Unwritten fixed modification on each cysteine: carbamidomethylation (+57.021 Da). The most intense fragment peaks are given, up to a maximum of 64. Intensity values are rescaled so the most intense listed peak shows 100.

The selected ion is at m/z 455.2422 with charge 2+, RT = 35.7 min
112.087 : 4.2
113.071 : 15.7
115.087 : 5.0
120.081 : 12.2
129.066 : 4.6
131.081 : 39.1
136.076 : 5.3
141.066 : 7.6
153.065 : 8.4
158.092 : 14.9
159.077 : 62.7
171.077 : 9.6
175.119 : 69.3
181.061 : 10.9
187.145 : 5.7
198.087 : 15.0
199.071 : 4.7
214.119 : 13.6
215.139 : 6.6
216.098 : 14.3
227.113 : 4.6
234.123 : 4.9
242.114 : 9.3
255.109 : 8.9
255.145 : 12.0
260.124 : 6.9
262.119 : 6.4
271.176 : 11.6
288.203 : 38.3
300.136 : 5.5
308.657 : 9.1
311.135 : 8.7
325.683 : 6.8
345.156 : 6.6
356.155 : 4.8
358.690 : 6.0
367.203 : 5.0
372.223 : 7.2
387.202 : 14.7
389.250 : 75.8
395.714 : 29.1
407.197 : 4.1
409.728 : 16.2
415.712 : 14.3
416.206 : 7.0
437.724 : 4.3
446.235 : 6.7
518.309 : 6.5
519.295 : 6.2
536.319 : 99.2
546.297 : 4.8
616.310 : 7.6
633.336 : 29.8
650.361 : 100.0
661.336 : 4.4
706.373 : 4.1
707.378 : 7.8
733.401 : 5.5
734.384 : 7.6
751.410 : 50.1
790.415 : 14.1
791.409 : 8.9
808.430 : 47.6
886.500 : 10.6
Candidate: TGTNFTLR (firm)
Calculated monoisotopic mass: 908.4716 Da
Error: -1.9 ppm
Intensity explained: 78%
Bond coverage: 7 of 7
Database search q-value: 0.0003
Neutral mass: 908.470 Da
Order not shown by the fragments: none
Annotation:
R-NH3 immonium: 112.087
F immonium: 120.081
a2: 131.081
b2-H2O: 141.066
y1-NH3: 158.092
b2: 159.077
y1: 175.119
int. TL-CO: 187.145
int. TN-H2O: 198.087
int. TL: 215.139
int. TN: 216.098
int. NF-CO: 234.123
b3-H2O: 242.114
b3: 260.124
int. NF: 262.119
y2-NH3: 271.176
y2: 288.203
y5++: 325.683
b4-H2O: 356.155
y6-H2O++: 367.203
y3-NH3: 372.223
y3: 389.250
y7-H2O++: 395.714
precursor-H2O++: 446.235
y4-H2O: 518.309
y4-NH3: 519.295
y4: 536.319
y5-NH3: 633.336
y5: 650.361
y6-H2O: 733.401
y6-NH3: 734.384
y6: 751.410
y7-H2O: 790.415
y7-NH3: 791.409
y7: 808.430

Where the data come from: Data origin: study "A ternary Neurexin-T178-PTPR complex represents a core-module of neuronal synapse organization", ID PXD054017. The study covers Mus musculus and Rattus norvegicus. The protease here was trypsin.